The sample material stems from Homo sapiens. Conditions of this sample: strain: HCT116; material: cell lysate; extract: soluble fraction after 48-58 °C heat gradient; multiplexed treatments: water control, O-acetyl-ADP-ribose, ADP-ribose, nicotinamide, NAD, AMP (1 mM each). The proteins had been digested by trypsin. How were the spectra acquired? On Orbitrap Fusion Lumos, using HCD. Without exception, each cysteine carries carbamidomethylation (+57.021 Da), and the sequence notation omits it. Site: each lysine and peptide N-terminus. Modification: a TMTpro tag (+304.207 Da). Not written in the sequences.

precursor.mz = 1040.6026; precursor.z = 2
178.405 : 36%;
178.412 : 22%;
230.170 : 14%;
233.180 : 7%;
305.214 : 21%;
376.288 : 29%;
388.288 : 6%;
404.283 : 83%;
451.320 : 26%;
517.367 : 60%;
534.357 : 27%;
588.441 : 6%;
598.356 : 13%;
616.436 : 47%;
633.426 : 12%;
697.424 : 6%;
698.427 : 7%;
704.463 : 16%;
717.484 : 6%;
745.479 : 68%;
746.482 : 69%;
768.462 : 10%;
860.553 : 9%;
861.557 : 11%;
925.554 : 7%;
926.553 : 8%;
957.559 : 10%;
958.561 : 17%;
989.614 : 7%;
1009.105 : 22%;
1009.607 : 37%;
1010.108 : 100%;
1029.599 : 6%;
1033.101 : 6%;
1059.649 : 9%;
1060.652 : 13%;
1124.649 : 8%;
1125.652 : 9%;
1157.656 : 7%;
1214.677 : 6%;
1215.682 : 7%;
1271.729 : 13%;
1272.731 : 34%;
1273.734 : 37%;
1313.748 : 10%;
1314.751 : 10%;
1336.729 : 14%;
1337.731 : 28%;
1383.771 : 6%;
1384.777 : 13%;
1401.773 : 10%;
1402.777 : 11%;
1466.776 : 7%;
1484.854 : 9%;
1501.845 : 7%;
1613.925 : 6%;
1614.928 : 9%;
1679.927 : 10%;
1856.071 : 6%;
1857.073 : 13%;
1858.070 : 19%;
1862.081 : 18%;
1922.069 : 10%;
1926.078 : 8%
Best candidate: VLVEPDAGAGVAVM(+15.99)K (0.99)
Monoisotopic mass: 2079.1895 Da; Precursor error: +0.5 ppm; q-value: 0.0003; Protein match: Enoyl-CoA delta isomerase 1, mitochondrial (ECI1, P42126); Location: 47-61; Organism: Homo sapiens
Labelled peaks: 305.214: intact tag; 376.288: a1; 404.283: b1; 451.320: y1; 517.367: b2; 534.357: y2-CH4SO; 588.441: a3; 598.356: y2; 616.436: b3; 633.426: y3-CH4SO; 697.424: y3; 704.463: y4-CH4SO; 717.484: a4; 745.479: b4; 768.462: y4; 860.553: y6-CH4SO; 957.559: b6; 1059.649: y9-CH4SO; 1271.729: y11-CH4SO; 1383.771: b12